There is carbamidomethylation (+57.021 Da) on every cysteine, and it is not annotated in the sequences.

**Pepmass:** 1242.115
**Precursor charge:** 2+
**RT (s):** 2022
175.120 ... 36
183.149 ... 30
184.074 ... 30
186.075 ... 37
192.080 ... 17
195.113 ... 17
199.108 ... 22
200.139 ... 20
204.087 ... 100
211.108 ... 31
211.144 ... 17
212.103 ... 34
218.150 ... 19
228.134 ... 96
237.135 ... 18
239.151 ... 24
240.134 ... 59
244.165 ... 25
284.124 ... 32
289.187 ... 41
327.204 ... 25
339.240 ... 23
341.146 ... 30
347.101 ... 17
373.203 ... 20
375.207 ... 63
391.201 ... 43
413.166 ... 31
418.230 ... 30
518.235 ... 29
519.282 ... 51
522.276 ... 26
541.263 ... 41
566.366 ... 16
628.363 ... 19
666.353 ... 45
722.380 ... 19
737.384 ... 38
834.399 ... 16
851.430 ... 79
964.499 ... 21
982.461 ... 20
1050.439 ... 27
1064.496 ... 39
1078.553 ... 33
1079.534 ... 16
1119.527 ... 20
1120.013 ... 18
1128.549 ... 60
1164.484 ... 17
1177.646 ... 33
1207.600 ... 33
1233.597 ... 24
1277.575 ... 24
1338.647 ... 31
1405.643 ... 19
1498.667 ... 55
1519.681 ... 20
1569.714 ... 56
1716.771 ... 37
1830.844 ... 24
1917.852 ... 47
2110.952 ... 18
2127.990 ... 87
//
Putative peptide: VQKPISNFACMENINAFTEAAK
Confidence: 0.90
Mods: only the fixed ones | Elemental formula: C108H171N29O34S2 | Intensity explained: 52% | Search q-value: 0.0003 | Precursor neutral mass: 2482.215 Da | Residues the ladder does not order: V1-Q2, P4-I5, S6-N7, A21-K22
Assigned peaks: 228.134 = b2; 2127.990 = y19; 851.430 = y8; 1128.549 = y20++; 1569.714 = y14; 1498.667 = y13; 519.282 = y5; 1917.852 = y17; 666.353 = y6; 289.187 = y3; 1064.496 = y19++; 737.384 = y7; 1716.771 = y15; 1078.553 = y10; 1207.600 = y11; 211.108 = b2-NH3; 1338.647 = y12; 183.149 = internal-PI-CO; 418.230 = y4; 1233.597 = precursor-NH3++; 339.240 = internal-KPI; 964.499 = y9; 1119.527 = y20-H2O++; 200.139 = a2; 218.150 = y2; 2110.952 = y19-NH3; 211.144 = internal-PI; 566.366 = b5; 834.399 = y8-NH3

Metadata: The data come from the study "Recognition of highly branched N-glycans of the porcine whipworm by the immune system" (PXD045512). The sample originates from Trichuris suis. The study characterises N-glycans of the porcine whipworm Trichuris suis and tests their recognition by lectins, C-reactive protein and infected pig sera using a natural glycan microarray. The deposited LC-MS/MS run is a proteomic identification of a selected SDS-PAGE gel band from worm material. The enzyme used for digestion was trypsin. Instrument | Q Exactive.